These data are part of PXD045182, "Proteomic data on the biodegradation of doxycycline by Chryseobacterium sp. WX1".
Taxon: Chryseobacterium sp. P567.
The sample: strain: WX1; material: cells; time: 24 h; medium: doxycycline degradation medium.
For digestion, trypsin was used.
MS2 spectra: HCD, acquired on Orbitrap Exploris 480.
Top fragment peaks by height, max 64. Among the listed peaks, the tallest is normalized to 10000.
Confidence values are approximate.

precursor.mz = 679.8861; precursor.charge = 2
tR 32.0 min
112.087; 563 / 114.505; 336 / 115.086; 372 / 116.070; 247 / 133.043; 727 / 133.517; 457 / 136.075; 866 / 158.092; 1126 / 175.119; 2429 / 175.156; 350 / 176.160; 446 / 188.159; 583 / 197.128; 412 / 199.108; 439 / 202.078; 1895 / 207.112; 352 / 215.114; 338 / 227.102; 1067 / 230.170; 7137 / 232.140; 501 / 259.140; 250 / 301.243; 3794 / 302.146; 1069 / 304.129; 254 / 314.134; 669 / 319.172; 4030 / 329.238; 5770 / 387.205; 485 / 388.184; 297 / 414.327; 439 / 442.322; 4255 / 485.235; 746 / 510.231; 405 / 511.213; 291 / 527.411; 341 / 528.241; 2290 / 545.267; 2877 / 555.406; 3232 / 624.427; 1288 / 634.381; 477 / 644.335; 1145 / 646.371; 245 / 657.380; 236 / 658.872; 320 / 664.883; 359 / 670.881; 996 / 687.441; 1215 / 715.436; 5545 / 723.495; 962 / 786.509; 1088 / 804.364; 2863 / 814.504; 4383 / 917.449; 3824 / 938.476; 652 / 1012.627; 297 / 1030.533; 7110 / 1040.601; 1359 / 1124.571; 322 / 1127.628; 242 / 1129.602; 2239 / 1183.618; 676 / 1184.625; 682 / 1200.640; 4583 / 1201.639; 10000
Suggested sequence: [+229.1629]-VLLC[+57.0215]VPESGR, probability 99%
Theoretical neutral mass: 1357.7591 Da; Share of listed intensity explained: 70%; Bond coverage: 8 of 9; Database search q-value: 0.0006; Neutral mass: 1357.758 Da; Stretches of unproven order: P6-E7
Peak labels:
112.087; 563 immonium R-17 / 114.505; 336 none / 115.086; 372 none / 116.070; 247 none / 133.043; 727 immonium C(cam) / 133.517; 457 none / 136.075; 866 none / 158.092; 1126 y1-17 / 175.119; 2429 y1 / 175.156; 350 none / 176.160; 446 none / 188.159; 583 none / 197.128; 412 internal VP / 199.108; 439 internal PE-28 / 202.078; 1895 none / 207.112; 352 none / 215.114; 338 y2-17 / 227.102; 1067 internal PE / 230.170; 7137 tag ion / 232.140; 501 y2 / 259.140; 250 none / 301.243; 3794 a1 / 302.146; 1069 y3-17 / 304.129; 254 none / 314.134; 669 internal PES / 319.172; 4030 y3 / 329.238; 5770 b1 / 387.205; 485 internal LLC[+57.0215] / 388.184; 297 none / 414.327; 439 a2 / 442.322; 4255 b2 / 485.235; 746 none / 510.231; 405 none / 511.213; 291 none / 527.411; 341 a3 / 528.241; 2290 y5-17 / 545.267; 2877 y5 / 555.406; 3232 b3 / 624.427; 1288 none / 634.381; 477 none / 644.335; 1145 y6 / 646.371; 245 none / 657.380; 236 none / 658.872; 320 none / 664.883; 359 none / 670.881; 996 parent-18(2+) / 687.441; 1215 a4 / 715.436; 5545 b4 / 723.495; 962 none / 786.509; 1088 a5 / 804.364; 2863 y7 / 814.504; 4383 b5 / 917.449; 3824 y8 / 938.476; 652 none / 1012.627; 297 none / 1030.533; 7110 y9 / 1040.601; 1359 b7 / 1124.571; 322 none / 1127.628; 242 b8 / 1129.602; 2239 none / 1183.618; 676 none / 1184.625; 682 none / 1200.640; 4583 none / 1201.639; 10000 none